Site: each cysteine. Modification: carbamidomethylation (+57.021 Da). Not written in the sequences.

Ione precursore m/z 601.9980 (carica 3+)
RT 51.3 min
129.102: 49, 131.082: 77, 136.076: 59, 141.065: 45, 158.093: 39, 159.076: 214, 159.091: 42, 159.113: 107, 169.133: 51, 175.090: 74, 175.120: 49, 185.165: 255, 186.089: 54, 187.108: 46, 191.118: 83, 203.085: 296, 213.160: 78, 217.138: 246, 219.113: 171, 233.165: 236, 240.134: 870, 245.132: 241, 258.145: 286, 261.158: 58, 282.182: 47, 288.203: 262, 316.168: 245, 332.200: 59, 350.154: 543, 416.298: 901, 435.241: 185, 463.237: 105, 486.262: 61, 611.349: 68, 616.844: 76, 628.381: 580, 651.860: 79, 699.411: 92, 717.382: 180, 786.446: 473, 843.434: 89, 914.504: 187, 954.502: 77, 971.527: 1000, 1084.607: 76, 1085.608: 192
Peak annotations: 416.298 = y3 +IRK | 628.381 = y5 +PD | 699.411 = y6 +A | 786.446 = y7 +S | 914.504 = y8 +Q | 971.527 = y9 +G | 486.262 = y9^2 | 1084.607 = y10 +I | 651.860 = y12^2 +AF | 717.382 = y13^2 +M | 159.076 = b2 +AS | 258.145 = b3 +V | 129.102 = y1-18 | 611.349 = y5-17 | 954.502 = y9-17 | 141.065 = b2-18 | 240.134 = b3-18 | 131.082 = a2 | 158.093 = int(GQ-28) | 159.113 = int(SV-28) | 175.090 = int(MA-28) | 185.165 = int(VI-28) | 186.089 = int(GQ) | 187.108 = int(SV) | 191.118 = int(AF-28) | 203.085 = int(MA) | 213.160 = int(VI) | 217.138 = int(IM-28) | 219.113 = int(AF) | 233.165 = int(FI-28) | 245.132 = int(IM) | 261.158 = int(FI) | 316.168 = int(IMA) | 350.154 = int(MAF) | 463.237 = int(IMAF)
Plausible peptides:
- ASVIMAFIGQSAPDIRK - 99%
Calculated mass: 1802.9713 Da | Precursor error: +0.5 ppm | Share of listed intensity explained: 88% | Bonds covered: 11 of 16 | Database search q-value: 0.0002 | From protein: LOC72520 protein (LOC72520, Q811J2) | Location: 439-455 | Species: Mus musculus | Precursor neutral mass: 1802.972 Da | Stretches of unproven order: A1-S2, A6-F7, P13-D14, I15-K17

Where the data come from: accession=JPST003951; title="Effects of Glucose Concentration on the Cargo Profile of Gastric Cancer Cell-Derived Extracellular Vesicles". Organism: Mus musculus. Experimental condition: strain: GAN-KP gastric cancer cells; material: extracellular vesicles from conditioned medium. Enzymatic digestion was performed using trypsin. The instrument in this experiment was Q Exactive.